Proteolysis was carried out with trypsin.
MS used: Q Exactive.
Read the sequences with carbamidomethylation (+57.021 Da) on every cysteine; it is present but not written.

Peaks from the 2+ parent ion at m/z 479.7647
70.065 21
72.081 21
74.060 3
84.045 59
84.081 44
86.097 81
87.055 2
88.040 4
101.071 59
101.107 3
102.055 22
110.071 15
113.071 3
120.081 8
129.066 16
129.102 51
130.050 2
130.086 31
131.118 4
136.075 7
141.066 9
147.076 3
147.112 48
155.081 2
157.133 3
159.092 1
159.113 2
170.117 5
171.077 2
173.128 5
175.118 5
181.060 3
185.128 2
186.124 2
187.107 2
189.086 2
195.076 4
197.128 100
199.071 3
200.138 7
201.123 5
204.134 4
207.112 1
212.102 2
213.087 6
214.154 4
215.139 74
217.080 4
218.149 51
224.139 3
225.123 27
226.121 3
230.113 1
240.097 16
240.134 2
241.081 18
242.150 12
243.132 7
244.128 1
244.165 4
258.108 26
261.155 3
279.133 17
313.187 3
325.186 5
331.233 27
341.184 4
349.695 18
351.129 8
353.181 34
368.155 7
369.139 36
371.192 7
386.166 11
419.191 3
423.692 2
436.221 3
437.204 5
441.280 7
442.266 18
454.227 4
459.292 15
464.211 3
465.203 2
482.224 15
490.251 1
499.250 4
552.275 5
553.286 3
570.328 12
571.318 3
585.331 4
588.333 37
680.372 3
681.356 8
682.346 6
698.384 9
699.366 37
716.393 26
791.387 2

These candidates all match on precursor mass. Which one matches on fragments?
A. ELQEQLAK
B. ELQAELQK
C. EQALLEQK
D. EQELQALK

Answer: A
Ion types: b and y; matched: 8 for A, 5 for B, 2 for C and 4 for D.

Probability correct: 99%
Fragment ions:
84.045	imm. E-H2O
84.081	imm. K-NH3
86.097	imm. L/I
101.071	imm. Q
101.107	imm. K
102.055	a1
129.102	y1-H2O
130.086	y1-NH3
147.112	y1
157.133	internal LA-CO
185.128	internal LA
200.138	y2-H2O
201.123	y2-NH3
214.154	internal LQ-CO
215.139	a2
218.149	y2
225.123	b2-H2O
230.113	internal QE-CO
240.097	internal QE-H2O
242.150	internal LQ
243.132	b2
258.108	internal QE
313.187	internal QLA
331.233	y3
349.695	y6-H2O++
353.181	b3-H2O
368.155	internal QEQ-H2O
371.192	b3
386.166	internal QEQ
441.280	y4-H2O
442.266	y4-NH3
459.292	y4
482.224	b4-H2O
499.250	internal LQEQ
570.328	y5-H2O
588.333	y5
698.384	y6-H2O
699.366	y6-NH3
716.393	y6